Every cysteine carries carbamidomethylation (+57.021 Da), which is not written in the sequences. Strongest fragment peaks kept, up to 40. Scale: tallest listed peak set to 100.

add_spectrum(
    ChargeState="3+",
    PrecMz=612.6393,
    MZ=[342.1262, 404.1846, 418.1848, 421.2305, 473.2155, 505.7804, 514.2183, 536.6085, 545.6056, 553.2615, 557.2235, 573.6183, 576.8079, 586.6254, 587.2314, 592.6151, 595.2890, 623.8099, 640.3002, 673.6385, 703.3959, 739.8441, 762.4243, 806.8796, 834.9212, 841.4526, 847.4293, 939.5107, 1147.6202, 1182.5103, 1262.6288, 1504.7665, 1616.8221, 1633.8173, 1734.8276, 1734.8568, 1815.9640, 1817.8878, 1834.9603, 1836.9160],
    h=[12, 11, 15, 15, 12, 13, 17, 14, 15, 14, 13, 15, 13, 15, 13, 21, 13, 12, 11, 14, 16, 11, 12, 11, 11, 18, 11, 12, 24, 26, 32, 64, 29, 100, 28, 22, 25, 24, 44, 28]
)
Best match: TTEEIDHAVHLACIAR [high, 99%]
Monoisotopic mass: 1834.8996 Da
Precursor error: -1.9 ppm
Backbone bonds with an ion: 9 of 15
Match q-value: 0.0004
Protein: Methionine aminopeptidase 1 (Metap1, Q8BP48)
Position in protein: 162-177
Precursor neutral mass: 1834.896 Da
Residues whose order the peaks leave open: E4-I5, V9-H10, A12-R16
Fragment matches: 505.7804 -> y9 2+; 623.8099 -> b11 2+; 703.3959 -> y6; 939.5107 -> y8; 1147.6202 -> y10; 1262.6288 -> y11; 1504.7665 -> y13; 1633.8173 -> y14; 1734.8568 -> y15

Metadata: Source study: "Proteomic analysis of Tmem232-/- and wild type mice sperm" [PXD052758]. Species: Mus musculus. Conditions of this sample: material: sperm from caudal epididymis; time: 8 weeks old; multiplexed genotypes: Tmem232 knockout and wild type. Digested with trypsin. The mass spectrometer was timsTOF Pro. Note that fragments of known charge are reported as if singly charged.